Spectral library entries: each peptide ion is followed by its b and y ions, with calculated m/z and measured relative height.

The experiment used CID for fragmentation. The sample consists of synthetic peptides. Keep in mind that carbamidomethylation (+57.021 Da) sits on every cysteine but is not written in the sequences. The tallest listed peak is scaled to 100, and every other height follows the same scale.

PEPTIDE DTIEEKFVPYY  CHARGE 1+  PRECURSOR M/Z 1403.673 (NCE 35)
442.197 : 2 (y3), 459.209 : 3 (b4), 588.251 : 15 (b5)
688.334 : 1 (y5), 716.346 : 10 (b6), 816.429 : 6 (y6)
863.415 : 32 (b7), 945.472 : 30 (y7), 962.483 : 100 (b8)
1059.536 : 2 (b9), 1222.599 : 3 (b10), 1288.646 : 1 (y10)

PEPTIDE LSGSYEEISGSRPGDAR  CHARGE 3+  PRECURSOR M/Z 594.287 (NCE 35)
201.123 : 6 (b2), 246.156 : 18 (y2), 345.177 : 1 (b4)
408.210 : 5 (y8++), 451.726 : 4 (y9++), 508.240 : 6 (b5)
515.257 : 5 (y5), 572.789 : 7 (y11++), 633.802 : 3 (b12++)
637.283 : 18 (b6), 718.842 : 22 (y13++), 762.358 : 9 (y14++)
766.325 : 2 (b7), 768.352 : 23 (b15++), 790.869 : 100 (y15++)
834.385 : 40 (y16++), 879.409 : 1 (b8)

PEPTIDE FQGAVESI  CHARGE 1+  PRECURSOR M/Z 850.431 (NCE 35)
276.134 : 13 (b2), 333.156 : 9 (b3), 348.177 : 4 (y3)
404.193 : 23 (b4), 447.245 : 9 (y4), 503.261 : 63 (b5)
518.282 : 5 (y5), 575.304 : 30 (y6), 632.304 : 100 (b6)
703.362 : 4 (y7), 719.336 : 96 (b7)